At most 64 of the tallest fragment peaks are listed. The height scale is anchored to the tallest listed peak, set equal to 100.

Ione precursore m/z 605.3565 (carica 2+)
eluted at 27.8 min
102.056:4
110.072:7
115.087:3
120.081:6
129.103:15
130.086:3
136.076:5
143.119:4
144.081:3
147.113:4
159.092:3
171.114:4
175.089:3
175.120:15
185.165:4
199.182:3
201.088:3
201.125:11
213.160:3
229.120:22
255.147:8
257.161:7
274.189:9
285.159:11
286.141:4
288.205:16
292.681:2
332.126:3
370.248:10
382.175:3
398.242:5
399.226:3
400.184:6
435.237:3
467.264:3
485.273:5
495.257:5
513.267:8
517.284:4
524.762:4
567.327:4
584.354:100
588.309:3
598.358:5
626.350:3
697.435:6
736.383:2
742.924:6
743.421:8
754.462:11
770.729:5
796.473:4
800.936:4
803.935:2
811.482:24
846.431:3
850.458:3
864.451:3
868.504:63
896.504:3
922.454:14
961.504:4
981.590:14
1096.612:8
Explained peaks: int(LG-CO) 143.119 | int(LG) 171.114 | y1 175.120 | a2 201.125 | b2 229.120 | int(LGGG) 285.159 | int(DLG) 286.141 | y2 288.205 | b4 399.226 | a6 485.273 | b6-H2O 495.257 | b6 513.267 | y5-NH3 567.327 | y5 584.354 | a7 598.358 | b7 626.350 | y6 697.435 | y7 754.462 | y8 811.482 | y9 868.504 | y10 981.590 | y11 1096.612
Possible sequences:
* LDLGGGIPAQLR - secure
Modified residues: none
Formula: C53H92N16O16
Theoretical neutral mass: 1208.6877 Da
Error: +8.9 ppm
Share of listed intensity explained: 63%
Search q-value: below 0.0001
Species: Acididesulfobacillus acetoxydans

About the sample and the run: Species: Acididesulfobacillus acetoxydans. Recorded for this sample: strain: DSM 29876; material: cells; medium: anoxic basal medium with glycerol and yeast extract; time: mid-exponential phase; treatment: nitrate as electron acceptor (20 mM nitrate). The digesting enzyme was trypsin. How were the spectra acquired? On Orbitrap Exploris 480, using HCD.